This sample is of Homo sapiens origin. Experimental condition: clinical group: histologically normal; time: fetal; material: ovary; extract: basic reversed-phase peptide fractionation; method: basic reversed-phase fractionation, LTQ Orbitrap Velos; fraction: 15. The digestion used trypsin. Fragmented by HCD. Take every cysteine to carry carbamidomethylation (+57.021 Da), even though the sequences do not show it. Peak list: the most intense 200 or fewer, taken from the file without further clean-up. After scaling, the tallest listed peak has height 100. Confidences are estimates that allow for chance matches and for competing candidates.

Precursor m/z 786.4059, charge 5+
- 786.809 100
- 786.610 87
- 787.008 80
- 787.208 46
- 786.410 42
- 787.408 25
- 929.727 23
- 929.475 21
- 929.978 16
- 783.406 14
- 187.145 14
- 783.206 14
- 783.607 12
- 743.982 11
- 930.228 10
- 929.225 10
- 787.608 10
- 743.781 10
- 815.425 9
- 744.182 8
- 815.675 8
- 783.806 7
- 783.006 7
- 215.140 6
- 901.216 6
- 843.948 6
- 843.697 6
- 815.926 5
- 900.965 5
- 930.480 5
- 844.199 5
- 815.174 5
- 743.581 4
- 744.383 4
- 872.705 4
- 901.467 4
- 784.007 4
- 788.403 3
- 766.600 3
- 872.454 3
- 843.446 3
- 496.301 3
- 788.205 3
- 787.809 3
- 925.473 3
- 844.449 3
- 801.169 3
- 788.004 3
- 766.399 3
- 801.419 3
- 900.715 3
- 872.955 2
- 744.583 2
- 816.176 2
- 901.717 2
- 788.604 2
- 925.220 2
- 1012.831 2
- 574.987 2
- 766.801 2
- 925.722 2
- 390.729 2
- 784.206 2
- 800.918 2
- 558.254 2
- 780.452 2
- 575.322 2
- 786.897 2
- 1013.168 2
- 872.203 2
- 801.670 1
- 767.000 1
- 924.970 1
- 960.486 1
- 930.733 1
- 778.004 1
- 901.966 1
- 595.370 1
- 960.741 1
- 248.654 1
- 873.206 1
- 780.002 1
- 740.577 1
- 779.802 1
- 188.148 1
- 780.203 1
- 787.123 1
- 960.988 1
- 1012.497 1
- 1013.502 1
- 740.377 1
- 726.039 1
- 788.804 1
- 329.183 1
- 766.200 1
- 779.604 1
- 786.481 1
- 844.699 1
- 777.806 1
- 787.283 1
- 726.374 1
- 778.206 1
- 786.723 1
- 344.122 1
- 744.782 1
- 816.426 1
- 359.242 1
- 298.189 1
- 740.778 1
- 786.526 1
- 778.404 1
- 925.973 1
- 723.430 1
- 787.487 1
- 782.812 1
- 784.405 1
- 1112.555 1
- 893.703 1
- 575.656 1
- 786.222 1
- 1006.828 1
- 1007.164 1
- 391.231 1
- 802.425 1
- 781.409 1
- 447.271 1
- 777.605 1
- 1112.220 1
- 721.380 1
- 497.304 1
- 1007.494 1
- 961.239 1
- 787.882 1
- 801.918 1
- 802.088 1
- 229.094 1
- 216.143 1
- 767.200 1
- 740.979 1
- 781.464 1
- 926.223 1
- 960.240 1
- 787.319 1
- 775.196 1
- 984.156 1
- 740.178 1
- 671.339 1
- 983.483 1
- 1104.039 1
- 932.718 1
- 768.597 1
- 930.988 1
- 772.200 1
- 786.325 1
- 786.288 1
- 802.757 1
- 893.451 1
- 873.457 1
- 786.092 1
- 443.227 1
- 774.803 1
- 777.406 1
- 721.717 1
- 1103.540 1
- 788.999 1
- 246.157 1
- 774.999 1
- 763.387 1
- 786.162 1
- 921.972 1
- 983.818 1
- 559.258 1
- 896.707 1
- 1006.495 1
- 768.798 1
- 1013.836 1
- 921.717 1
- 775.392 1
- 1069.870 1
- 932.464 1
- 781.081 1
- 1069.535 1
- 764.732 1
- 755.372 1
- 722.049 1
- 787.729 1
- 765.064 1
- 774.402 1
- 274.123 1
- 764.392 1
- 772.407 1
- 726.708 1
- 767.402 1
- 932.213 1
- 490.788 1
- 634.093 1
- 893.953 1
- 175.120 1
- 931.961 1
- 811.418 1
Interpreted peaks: 175.120 y1 +R, 246.157 y2 +A, 359.242 y3 +L, 496.301 y4 +H, 248.654 y4²⁺, 595.370 y5 +V, 298.189 y5²⁺, 723.430 y6 +Q, 780.452 y7 +G, 390.729 y7²⁺, 447.271 y8²⁺ +I, 490.788 y9²⁺ +S, 574.987 y16³⁺, 721.380 y19³⁺ +YFE, 802.088 y21³⁺ +LE, 743.581 y32⁵⁺, 766.200 y33⁵⁺ +L, 215.140 b2 +TL, 329.183 b3 +N, 443.227 b4 +N, 558.254 b5 +D, 671.339 b6 +L, 1103.540 b18²⁺, 983.483 b25³⁺, 1012.497 b26³⁺ +S, 187.145 a2, 782.812 p-H2O⁵⁺, 783.006 p-NH3⁵⁺, 786.410 p⁵⁺, 188.148 a2+i, 216.143 b2+i, 391.231 y7²⁺+i, 497.304 y4+i, 559.258 b5+i, 575.322 y16³⁺+i, 575.656 y16³⁺+2i, 721.717 y19³⁺+i, 722.049 y19³⁺+2i, 743.781 y32⁵⁺+i, 743.982 y32⁵⁺+2i, 744.182 y32⁵⁺+3i, 766.399 y33⁵⁺+i, 766.600 y33⁵⁺+2i, 766.801 y33⁵⁺+3i, 783.206 p-NH3⁵⁺+i, 783.406 p-NH3⁵⁺+2i, 783.607 p-NH3⁵⁺+3i, 786.610 p⁵⁺+i, 786.809 p⁵⁺+2i, 787.008 p⁵⁺+3i, 802.425 y21³⁺+i, 802.757 y21³⁺+2i, 983.818 b25³⁺+i, 984.156 b25³⁺+2i, 1012.831 b26³⁺+i, 1013.168 b26³⁺+2i, 1013.502 b26³⁺+3i, 1104.039 b18²⁺+i
Matches:
* TLNNDLGPNWRDKLEYFEERPFAAASIGQVHLAR [90%]
Elemental formula: C176H267N51O52
Calculated mass: 3926.9816 Da
Taxon: Homo sapiens
Observed mass: 3926.993 Da
Residues the ladder does not order: G7-K13, L14-E15, Y16-E18, E19-A25